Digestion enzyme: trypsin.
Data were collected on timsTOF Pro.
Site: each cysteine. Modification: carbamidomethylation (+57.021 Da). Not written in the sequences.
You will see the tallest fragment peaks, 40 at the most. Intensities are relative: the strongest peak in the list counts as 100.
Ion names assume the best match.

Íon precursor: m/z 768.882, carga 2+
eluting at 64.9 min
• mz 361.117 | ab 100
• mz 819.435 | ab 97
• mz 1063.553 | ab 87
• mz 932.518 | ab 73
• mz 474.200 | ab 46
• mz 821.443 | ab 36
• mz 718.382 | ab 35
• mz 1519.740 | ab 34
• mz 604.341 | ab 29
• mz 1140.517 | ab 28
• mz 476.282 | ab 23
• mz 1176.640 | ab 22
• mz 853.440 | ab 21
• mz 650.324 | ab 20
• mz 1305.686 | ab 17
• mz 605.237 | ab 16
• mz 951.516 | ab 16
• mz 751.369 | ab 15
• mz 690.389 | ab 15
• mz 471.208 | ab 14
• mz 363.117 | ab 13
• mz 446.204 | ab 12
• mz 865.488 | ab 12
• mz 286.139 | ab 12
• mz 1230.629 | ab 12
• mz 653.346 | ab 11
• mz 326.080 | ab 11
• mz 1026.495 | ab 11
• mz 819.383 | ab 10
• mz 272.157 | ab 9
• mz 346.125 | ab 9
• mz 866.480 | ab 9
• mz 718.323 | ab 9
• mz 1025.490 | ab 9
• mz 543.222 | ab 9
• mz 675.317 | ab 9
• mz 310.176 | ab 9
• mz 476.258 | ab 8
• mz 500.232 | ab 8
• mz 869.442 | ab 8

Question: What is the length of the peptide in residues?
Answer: A total of 13 residues.

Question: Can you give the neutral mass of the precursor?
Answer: By the relation M = (m/z − 1.00728) × 2, M is 1535.749 Da.

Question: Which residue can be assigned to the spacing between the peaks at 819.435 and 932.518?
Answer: The gap equals 113.083 and corresponds to leucine or isoleucine (L/I), which has a residue mass of 113.084.

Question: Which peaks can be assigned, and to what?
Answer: b3 (361.117), a4 (446.204), b4 (474.200), y4 (476.282), y5 (604.341), b5 (605.237), y11++ (653.346), b6 (718.323), y6 (718.382), b7 (819.383), y7 (819.435), y8 (932.518), y9 (1063.553), y10 (1176.640), y11 (1305.686)

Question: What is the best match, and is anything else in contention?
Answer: CAELMLTNQISTR [confident]

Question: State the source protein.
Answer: Phosphatidate cytidylyltransferase, mitochondrial (tam41, O74339), residues 331 to 343.